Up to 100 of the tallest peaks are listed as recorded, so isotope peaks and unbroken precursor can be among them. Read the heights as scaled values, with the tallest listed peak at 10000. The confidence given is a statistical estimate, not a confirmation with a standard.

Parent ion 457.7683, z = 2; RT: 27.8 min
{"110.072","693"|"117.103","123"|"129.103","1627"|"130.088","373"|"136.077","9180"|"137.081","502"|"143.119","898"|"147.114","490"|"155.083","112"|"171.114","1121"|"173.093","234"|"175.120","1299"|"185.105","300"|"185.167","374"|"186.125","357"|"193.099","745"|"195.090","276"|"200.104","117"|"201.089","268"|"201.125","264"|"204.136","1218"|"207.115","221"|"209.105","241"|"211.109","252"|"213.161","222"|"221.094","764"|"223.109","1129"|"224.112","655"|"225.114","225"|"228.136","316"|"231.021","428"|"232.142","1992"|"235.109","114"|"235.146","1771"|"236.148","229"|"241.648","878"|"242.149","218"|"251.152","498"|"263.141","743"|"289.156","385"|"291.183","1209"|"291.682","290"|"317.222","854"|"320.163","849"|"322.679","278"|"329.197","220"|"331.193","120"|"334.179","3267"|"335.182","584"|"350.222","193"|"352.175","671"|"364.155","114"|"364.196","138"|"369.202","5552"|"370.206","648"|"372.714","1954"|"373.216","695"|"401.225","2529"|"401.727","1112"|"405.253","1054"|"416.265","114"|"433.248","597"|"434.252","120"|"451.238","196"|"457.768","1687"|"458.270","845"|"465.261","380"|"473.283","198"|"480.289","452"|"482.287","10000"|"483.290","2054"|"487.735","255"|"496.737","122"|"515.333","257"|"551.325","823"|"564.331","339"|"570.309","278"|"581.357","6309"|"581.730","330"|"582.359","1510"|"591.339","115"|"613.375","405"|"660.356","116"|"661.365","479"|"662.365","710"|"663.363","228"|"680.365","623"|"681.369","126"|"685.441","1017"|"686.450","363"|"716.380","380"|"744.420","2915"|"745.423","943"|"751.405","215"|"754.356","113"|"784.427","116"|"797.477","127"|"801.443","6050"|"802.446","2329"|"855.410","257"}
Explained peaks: 175.120 y1, 232.142 y2, 369.202 y3, 482.287 y4, 241.648 y4++, 581.357 y5, 291.183 y5++, 744.420 y6, 372.714 y6++, 801.443 y7, 401.225 y7++, 171.114 b2, 334.179 b3, 433.248 b4, 352.175 y3-NH3, 465.261 y4-NH3, 564.331 y5-NH3, 143.119 a2, 405.253 a4, 457.768 precursor++, 185.167 int VI-CO, 193.099 int GY-CO, 195.090 int HG, 213.161 int VI, 221.094 int GY, 235.146 int YV-CO, 251.152 int IH, 263.141 int YV, 320.163 int GYV, 350.222 int VIH, 110.072 imm(H), 136.077 imm(Y), 137.081 imm(Y) 13C, 236.148 int YV-CO 13C, 242.149 y4++ 13C, 291.682 y5++ 13C, 335.182 b3 13C, 370.206 y3 13C, 373.216 y6++ 13C, 401.727 y7++ 13C, 434.252 b4 13C, 458.270 precursor++ 13C, 483.290 y4 13C, 582.359 y5 13C, 745.423 y6 13C, 802.446 y7 13C
Potential peptides:
* LGYVIHGR	0.99
Modified residues: none; Formula: C42H67N13O10; Theoretical neutral mass: 913.5134 Da; Bonds covered: 7 of 7; Organism: Homo sapiens; Order not shown by the fragments: none

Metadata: Sample species: Homo sapiens. Fragmentation | HCD.